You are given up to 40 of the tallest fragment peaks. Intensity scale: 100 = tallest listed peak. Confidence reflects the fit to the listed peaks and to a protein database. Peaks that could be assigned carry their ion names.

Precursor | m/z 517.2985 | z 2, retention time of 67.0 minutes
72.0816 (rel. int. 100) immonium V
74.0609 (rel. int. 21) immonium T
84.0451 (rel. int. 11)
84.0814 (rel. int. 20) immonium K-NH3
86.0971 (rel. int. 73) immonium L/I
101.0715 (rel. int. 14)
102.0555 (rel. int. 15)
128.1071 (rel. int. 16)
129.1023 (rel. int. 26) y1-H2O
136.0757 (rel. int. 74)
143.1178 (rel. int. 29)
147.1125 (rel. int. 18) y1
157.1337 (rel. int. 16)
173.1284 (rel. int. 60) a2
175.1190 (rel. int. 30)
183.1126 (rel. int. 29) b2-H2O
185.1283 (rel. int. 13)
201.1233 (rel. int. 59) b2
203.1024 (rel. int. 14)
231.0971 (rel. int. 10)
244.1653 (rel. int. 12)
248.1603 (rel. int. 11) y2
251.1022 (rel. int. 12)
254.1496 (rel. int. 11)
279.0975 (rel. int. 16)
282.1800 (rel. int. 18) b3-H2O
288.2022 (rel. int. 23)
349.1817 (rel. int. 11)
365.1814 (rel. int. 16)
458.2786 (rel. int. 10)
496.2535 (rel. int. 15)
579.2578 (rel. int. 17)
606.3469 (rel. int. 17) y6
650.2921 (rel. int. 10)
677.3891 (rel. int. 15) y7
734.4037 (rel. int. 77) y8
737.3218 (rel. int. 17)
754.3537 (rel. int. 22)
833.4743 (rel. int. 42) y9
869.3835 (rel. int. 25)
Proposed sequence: VTVGAGSTITK
Est. probability: 99%
Modifications: none
Chemical formula: C44H80N12O16
Theoretical neutral mass: 1032.5815 Da
Precursor mass error: +0.9 ppm
Share of listed intensity explained: 56%
Measured neutral mass: 1032.582 Da

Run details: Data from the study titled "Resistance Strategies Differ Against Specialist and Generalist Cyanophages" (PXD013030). Experimental condition: organism: Synechococcus; treatment: cyanophage infection. Digestion was done with trypsin. Recorded with HCD fragmentation (instrument: Q Exactive).